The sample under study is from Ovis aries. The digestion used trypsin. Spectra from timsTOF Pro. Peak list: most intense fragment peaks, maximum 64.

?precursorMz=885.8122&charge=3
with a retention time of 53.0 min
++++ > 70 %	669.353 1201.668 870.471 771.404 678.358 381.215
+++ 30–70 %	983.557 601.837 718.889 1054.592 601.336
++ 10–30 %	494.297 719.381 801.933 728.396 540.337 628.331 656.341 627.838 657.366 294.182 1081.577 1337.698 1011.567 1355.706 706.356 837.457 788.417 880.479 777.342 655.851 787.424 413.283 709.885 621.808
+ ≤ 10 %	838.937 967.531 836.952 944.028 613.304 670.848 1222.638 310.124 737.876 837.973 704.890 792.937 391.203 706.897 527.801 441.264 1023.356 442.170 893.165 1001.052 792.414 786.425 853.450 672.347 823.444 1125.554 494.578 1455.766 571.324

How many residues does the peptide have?
23 residues.

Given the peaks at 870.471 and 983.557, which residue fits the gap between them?
The residue mass of leucine or isoleucine (L/I) is 113.084, which matches the gap of 113.086.

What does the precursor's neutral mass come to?
By the relation M = (m/z − 1.00728) × 3, M is 2654.415 Da.

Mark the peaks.
294.182,y2 +FK
381.215,y3 +S
494.297,y4 +I
657.366,y5 +Y
771.404,y6 +N
870.471,y7 +V
983.557,y8 +L
1054.592,y9 +A
527.801,y9++
1201.668,y10 +F
601.336,y10++
441.264,b4
540.337,b5 +V
1011.567,b9
627.838,b11++ +QD
1355.706,b12 +T
678.358,b12++
836.952,b15++ +VFA
1081.577,b19++
853.450,y7-NH3
1337.698,b12-H2O
669.353,b12-H2O++
718.889,b13-H2O++
719.381,b13-NH3++
792.414,b14-H2O++
601.837,y10++ M+1
837.457,b15++ M+1

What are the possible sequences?
* IVDLVKDLDQDTVFALVNYISFK, 99%

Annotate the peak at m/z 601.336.
That peak, m/z 601.336, is y10++: the last 10 residues (FALVNYISFK), charge 2+.

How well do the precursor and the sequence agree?
The error is -2.2 ppm, given a calculated m/z of 885.8142.

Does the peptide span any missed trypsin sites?
After K6; 1 in total.